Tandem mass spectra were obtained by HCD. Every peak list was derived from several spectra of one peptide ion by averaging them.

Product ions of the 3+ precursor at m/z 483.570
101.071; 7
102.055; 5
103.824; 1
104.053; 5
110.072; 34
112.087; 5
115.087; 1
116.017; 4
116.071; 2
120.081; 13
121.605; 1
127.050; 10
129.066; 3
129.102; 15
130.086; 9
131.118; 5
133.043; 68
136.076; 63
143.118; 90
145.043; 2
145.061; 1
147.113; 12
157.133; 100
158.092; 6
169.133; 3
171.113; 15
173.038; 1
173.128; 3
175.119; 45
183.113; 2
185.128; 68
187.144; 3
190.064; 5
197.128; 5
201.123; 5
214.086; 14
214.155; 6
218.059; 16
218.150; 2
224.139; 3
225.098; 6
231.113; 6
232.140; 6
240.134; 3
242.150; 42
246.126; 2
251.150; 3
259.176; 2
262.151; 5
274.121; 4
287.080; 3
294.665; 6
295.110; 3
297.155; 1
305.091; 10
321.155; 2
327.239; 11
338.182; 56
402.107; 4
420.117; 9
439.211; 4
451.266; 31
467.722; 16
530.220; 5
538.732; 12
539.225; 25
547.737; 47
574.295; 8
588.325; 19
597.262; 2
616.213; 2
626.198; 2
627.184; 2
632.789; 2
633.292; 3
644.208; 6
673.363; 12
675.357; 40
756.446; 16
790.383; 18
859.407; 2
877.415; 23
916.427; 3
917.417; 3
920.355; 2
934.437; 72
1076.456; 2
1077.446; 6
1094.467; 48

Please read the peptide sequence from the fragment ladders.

The precursor has m/z 483.570 and charge 3+, which gives a neutral mass of 1447.688 Da.

We read the y series from the C-terminus, starting from water plus a proton (19.018):
y1 175.119: +156.101 = R
y2 338.182: +163.063 = Y
y3 451.266: +113.084 = L/I
y4 588.325: +137.059 = H
y5 675.357: +87.032 = S
y6 790.383: +115.026 = D
y7 877.415: +87.032 = S
y8 934.437: +57.022 = G
y ion 1094.467: +160.030 = maybe C + G; order not shown
Delta (MH+ - last y): 354.23 = an open gap

b series | from N-terminus | start H+ (1.007):
b2 185.128: +184.121 = maybe A + L/I; order not shown
b3 242.150: +57.022 = G

From b 242.150, y 1094.467 and the neutral mass: 113.09 = L/I

These singly charged ions give only part of the sequence: [184.121 Da]GL[160.030 Da]GSDSHLYR. Read L as L or I.

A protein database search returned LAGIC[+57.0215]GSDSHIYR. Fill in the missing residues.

LA weighs 184.121, for the gap of 184.121.
C[+57.0215] weighs 160.031, for the gap of 160.030.
The whole peptide comes to 1447.688 Da, against 1447.688 measured.

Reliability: 99%
Fragment ions: 101.071 is int. AG-CO, 110.072 is immonium H, 112.087 is immonium R-NH3, 127.050 is int. GS-H2O, 129.066 is int. AG, 133.043 is immonium C(cam), 136.076 is immonium Y, 143.118 is int. GI-CO, 145.061 is int. GS, 157.133 is a2, 158.092 is y1-NH3, 171.113 is int. GI, 175.119 is y1, 185.128 is b2, 190.064 is int. C[+57.0215]G-CO, 214.155 is a3, 218.059 is int. C[+57.0215]G, 224.139 is b3-H2O, 225.098 is int. SH, 242.150 is b3, 246.126 is int. IC[+57.0215]-CO, 251.150 is int. HI, 274.121 is int. IC[+57.0215], 287.080 is int. C[+57.0215]GS-H2O, 294.665 is y4^2+, 305.091 is int. C[+57.0215]GS, 321.155 is y2-NH3, 338.182 is y2, 420.117 is int. C[+57.0215]GSD, 439.211 is y7^2+, 451.266 is y3, 467.722 is y8^2+, 538.732 is y9-H2O^2+, 539.225 is y9-NH3^2+, 547.737 is y9^2+, 588.325 is y4, 632.789 is y11^2+, 633.292 is y11^2+ isotope, 675.357 is y5, 790.383 is y6, 859.407 is y7-H2O, 877.415 is y7, 916.427 is y8-H2O, 917.417 is y8-NH3, 934.437 is y8, 1076.456 is y9-H2O, 1077.446 is y9-NH3, 1094.467 is y9